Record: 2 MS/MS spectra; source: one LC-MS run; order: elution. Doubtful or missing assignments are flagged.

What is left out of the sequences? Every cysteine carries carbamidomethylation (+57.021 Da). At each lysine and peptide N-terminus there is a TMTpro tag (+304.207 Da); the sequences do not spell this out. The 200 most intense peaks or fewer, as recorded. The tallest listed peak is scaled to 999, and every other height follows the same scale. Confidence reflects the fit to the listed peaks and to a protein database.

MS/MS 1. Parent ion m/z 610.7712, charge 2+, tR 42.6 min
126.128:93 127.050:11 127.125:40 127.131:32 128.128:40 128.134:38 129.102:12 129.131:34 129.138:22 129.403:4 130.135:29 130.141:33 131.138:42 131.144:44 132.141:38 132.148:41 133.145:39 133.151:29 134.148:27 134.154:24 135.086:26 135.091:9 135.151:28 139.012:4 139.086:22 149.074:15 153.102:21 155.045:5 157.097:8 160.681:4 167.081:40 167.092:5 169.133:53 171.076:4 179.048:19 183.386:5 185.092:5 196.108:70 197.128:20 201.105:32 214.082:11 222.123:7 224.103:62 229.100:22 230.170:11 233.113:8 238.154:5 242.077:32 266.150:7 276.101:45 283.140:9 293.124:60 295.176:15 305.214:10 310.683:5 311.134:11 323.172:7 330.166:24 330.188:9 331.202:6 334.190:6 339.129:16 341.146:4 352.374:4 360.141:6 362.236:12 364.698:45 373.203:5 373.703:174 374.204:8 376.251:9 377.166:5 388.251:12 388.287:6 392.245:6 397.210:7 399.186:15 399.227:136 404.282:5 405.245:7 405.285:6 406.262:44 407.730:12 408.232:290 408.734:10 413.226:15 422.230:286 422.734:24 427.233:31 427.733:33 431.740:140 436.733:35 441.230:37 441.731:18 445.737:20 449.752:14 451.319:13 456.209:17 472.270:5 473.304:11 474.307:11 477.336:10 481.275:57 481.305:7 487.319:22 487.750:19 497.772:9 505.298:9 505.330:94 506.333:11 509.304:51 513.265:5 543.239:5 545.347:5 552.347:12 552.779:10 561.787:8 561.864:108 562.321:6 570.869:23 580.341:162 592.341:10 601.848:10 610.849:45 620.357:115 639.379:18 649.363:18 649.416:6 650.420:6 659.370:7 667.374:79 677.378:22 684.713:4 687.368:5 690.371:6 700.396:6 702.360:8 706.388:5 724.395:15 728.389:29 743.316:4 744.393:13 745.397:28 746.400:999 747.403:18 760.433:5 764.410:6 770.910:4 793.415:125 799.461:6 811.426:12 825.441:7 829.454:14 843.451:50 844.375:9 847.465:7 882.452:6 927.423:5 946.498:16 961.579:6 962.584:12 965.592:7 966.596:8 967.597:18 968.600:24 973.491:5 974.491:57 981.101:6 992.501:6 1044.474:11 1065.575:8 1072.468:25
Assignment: unidentified

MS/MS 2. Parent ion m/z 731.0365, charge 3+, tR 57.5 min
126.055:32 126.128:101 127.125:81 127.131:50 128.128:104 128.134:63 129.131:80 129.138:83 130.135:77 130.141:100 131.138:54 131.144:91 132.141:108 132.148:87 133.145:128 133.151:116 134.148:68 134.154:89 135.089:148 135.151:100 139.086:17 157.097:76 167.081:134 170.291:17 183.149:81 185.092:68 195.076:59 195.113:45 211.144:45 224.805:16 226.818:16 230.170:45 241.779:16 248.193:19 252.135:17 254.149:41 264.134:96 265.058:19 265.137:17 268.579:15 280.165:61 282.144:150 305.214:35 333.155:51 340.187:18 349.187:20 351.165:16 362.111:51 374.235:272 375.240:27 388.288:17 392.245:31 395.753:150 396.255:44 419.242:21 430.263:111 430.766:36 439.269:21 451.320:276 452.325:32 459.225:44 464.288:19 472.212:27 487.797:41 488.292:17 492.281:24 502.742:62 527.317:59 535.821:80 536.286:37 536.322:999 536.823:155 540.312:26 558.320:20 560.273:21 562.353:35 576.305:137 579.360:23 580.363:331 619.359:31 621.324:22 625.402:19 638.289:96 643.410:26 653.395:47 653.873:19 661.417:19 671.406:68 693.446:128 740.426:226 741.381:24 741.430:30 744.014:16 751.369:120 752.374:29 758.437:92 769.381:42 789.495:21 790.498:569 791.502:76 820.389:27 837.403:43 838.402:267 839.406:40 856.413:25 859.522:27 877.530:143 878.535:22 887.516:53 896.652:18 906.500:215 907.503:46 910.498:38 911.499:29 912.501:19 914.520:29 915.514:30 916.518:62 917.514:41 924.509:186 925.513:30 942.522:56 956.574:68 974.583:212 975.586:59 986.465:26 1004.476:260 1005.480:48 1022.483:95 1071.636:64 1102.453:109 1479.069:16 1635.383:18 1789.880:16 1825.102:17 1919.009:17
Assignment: S(ph)PSLSPS(ph)PPSPLEK
Posterior probability: 0.98
Fragment ions:
y1 451.32
y2 580.36
y3 693.45
y4 790.50
y4(2+) 395.75
y5 877.53
y5(2+) 439.27
y6 974.58
y6(2+) 487.80
y7 1071.64
y7(2+) 536.32
b1 472.21
b4 769.38
b5 856.41
y2-H2O 562.35
y5-H2O 859.52
y5-H2O(2+) 430.26
y6-H2O 956.57
y7-H2O(2+) 527.32
y9-H3PO4(2+) 619.36
b3-H3PO4 558.32
b3-H2O 638.29
b4-H3PO4 671.41
b4-H2O 751.37
b5-H3PO4 758.44
b5-H2O 838.40
b7-H3PO4 1022.48
b7-H2O 1102.45
a4 741.38
int. PS-CO 157.10
int. PS-H2O 167.08
int. PL-CO 183.15
int. PS 185.09
int. PP 195.11
int. PL 211.14
int. PPS-H2O 264.13
int. PS(ph) 265.06
int. PPS 282.14
int. PLE 340.19
int. PS(ph)P 362.11
int. PPSPL 492.28
int. PPSPLE 621.32
intact tag 305.21
tag reporter 126.13
tag reporter 127.13
tag reporter 127.13
tag reporter 128.13
tag reporter 128.13
tag reporter 129.13
tag reporter 129.14
tag reporter 130.14
tag reporter 130.14
tag reporter 131.14
tag reporter 131.14
tag reporter 132.14
tag reporter 132.15
tag reporter 133.15
tag reporter 133.15
tag reporter 134.15
tag reporter 134.15
tag reporter 135.15
int. PPS-H2O+i 265.14
y4(2+)+i 396.26
y5-H2O(2+)+i 430.77
y1+i 452.33
y7(2+)+i 536.82
b4-H2O+i 752.37
y4+i 791.50
b5-H2O+i 839.41
y5+i 878.54
y6+i 975.59

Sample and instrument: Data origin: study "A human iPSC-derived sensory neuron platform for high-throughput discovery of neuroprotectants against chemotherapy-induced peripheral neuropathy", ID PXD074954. The sample was taken from Homo sapiens. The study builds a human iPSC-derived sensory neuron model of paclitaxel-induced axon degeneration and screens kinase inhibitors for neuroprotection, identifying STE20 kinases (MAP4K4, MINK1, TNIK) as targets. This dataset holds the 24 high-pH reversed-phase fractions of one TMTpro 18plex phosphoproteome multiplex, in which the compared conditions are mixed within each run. Recorded for this sample: run type: fraction series; extract: Fe-NTA phosphopeptide enrichment; fraction: 2. Peptides were produced with trypsin as the protease. Setup: Orbitrap Ascend, HCD.